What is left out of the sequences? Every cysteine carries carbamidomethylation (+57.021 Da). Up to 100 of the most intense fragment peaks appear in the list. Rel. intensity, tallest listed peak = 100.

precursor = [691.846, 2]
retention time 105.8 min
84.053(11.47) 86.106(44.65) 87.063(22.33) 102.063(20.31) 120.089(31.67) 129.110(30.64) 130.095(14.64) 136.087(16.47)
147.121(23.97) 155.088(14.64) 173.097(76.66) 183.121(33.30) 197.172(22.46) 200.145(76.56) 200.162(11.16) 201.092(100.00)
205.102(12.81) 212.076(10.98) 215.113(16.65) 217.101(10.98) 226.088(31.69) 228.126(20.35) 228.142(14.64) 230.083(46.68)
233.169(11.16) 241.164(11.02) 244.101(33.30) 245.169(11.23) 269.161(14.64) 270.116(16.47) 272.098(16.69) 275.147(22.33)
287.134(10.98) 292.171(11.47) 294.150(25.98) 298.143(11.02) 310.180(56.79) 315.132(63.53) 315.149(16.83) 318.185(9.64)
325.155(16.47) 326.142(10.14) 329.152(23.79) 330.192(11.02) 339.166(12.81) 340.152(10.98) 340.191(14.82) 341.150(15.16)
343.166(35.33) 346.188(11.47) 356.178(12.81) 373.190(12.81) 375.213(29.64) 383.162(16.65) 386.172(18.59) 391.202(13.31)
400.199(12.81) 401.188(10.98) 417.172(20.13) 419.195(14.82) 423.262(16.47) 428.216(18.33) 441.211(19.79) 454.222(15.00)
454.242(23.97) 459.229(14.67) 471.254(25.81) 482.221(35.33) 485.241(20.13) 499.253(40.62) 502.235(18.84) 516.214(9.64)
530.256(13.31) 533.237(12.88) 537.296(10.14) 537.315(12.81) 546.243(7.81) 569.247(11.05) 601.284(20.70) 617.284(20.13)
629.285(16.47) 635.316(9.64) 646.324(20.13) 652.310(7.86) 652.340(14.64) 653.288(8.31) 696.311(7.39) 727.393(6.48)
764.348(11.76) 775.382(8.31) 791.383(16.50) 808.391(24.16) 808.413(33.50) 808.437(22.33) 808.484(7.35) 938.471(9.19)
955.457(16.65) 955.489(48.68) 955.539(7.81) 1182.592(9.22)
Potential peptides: {"AENLFGVDNLYK": "high"}
Bond coverage: 8 of 11
From protein: Protein translocase subunit SecA (secA, O25475)
Protein's organism: Helicobacter pylori
Precursor neutral mass: 1381.677 Da
Explained peaks: y2 at 310.180; y3 at 423.262; y4 at 537.296; y5 at 652.340; y7 at 808.413; y8 at 955.489; y10 at 1182.592; b2 at 201.092; b3 at 315.132; b4 at 428.216; y2-H2O at 292.171; y5-NH3 at 635.316; y7-NH3 at 791.383; y8-NH3 at 938.471; a2 at 173.097; a3 at 287.134; internal LFG at 318.185; internal VDN at 329.152; internal DNL at 343.166; internal GVDN at 386.172; internal NLY at 391.202; internal FGVD at 419.195

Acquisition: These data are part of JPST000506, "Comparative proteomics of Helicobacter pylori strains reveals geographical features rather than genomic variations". Digestion was done with trypsin.